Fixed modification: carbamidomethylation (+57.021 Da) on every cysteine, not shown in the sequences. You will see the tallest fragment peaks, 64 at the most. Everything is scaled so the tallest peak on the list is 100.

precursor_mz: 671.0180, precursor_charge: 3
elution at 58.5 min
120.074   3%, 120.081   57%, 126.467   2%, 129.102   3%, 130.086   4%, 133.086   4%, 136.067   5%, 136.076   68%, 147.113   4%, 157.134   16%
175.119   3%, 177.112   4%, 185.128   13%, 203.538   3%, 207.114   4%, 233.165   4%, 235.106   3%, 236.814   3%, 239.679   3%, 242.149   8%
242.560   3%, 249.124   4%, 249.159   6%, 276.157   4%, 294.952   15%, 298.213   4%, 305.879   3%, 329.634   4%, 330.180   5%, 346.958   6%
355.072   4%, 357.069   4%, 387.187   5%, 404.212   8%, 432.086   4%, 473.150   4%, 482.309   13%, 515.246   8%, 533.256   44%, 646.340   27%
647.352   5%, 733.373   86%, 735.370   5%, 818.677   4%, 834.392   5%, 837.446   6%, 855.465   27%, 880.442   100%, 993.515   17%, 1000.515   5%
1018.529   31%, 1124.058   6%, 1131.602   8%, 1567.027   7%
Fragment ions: [(147.113, "y1 +K"), (276.157, "y2 +E"), (404.212, "y3 +Q"), (533.256, "y4 +E"), (646.340, "y5 +L"), (733.373, "y6 +S"), (880.442, "y7 +F"), (993.515, "y8 +I"), (185.128, "b2 +AI"), (298.213, "b3 +L"), (855.465, "b8"), (1018.529, "b9 +Y"), (1131.602, "b10 +I"), (129.102, "y1-H2O"), (130.086, "y1-NH3"), (387.187, "y3-NH3"), (515.246, "y4-H2O"), (837.446, "b8-H2O"), (1000.515, "b9-H2O"), (157.134, "a2"), (207.114, "int FS-CO"), (235.106, "int FS"), (242.149, "int LQ"), (120.081, "Imm-F"), (136.076, "Imm-Y")]
Ranked matches:
* AILQQTAEYIFSLEQEK - 99%
Calculated mass: 2010.0310 Da; Share of listed intensity explained: 80%; Bond coverage: 11 of 16; From protein: Transcription factor AP-4 (TFAP4, Q01664); Residues whose order the peaks leave open: A1-I2, Q4-E8

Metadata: In terms of species, the sample is from Homo sapiens. Fragmentation method: HCD.